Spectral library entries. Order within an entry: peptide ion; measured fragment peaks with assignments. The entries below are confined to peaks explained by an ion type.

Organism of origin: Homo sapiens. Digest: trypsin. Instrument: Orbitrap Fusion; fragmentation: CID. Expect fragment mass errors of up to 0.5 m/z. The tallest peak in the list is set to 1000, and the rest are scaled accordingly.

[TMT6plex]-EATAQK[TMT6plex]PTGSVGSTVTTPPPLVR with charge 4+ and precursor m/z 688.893
340.00 (236) = y6++
643.64 (132) = b8++
675.27 (101) = y18+++
678.50 (1000) = y6
765.22 (149) = b11++
779.54 (243) = y7
780.43 (151) = y7 M+1
793.80 (203) = b12++
880.61 (518) = y8
881.57 (207) = y8 M+1
887.76 (346) = b14++
937.25 (586) = b15++
987.85 (138) = b16++
1038.00 (140) = b17++
Match probability: 99%

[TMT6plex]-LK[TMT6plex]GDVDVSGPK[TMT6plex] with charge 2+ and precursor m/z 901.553
376.34 (41) = y1
473.42 (162) = y2
530.39 (174) = y3
531.33 (40) = y3 M+1
617.41 (218) = y4
700.64 (104) = b2
716.53 (724) = y5
717.50 (91) = y5 M+1
730.42 (79) = y10++
831.55 (82) = y6
872.59 (542) = b4
873.58 (145) = b4 M+1
892.68 (156) = prec-H2O++
930.57 (358) = y7
931.56 (118) = y7 M+1
971.67 (61) = b5
1045.50 (33) = y8
1085.68 (40) = y9-NH3
1086.72 (1000) = b6
1087.69 (193) = b6 M+1
1102.61 (128) = y9
1103.65 (45) = y9 M+1
1185.83 (144) = b7
1186.93 (55) = b7 M+1
1254.76 (56) = b8-H2O
1272.83 (131) = b8
1273.77 (38) = b8 M+1
1329.87 (157) = b9
1330.90 (42) = b9 M+1
1459.88 (76) = y10
Match probability: 99%

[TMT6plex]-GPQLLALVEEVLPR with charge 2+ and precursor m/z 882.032
484.35 (471) = y4 or a3
512.28 (383) = b3
597.41 (273) = a4
613.37 (1000) = y5
625.43 (540) = b4
738.65 (878) = b5
739.80 (357) = b5 M+1
742.41 (356) = y6
809.55 (663) = b6
841.55 (342) = y7
873.40 (606) = prec-H2O++
922.66 (740) = b7
1021.72 (457) = b8
1025.70 (993) = y9
1026.82 (603) = y9 M+1
1138.80 (640) = y10
1150.85 (422) = b9
1151.68 (331) = b9 M+1
1279.77 (805) = b10
1378.91 (333) = b11
Match probability: 99%

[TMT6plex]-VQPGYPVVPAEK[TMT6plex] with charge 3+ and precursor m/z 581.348
337.36 (686) = y4++
376.24 (126) = y1
386.90 (114) = y5++
484.89 (212) = y7++
485.97 (244) = b7++
505.35 (111) = y2
535.50 (1000) = b8++
576.35 (48) = y3
673.39 (751) = y4
674.40 (246) = y4 M+1
684.06 (95) = b11++
772.69 (124) = y5
774.46 (194) = b5
775.45 (118) = b5 M+1
970.61 (73) = b7
971.58 (48) = b7 M+1
1069.68 (344) = b8
1070.66 (230) = b8 M+1
Match probability: 99%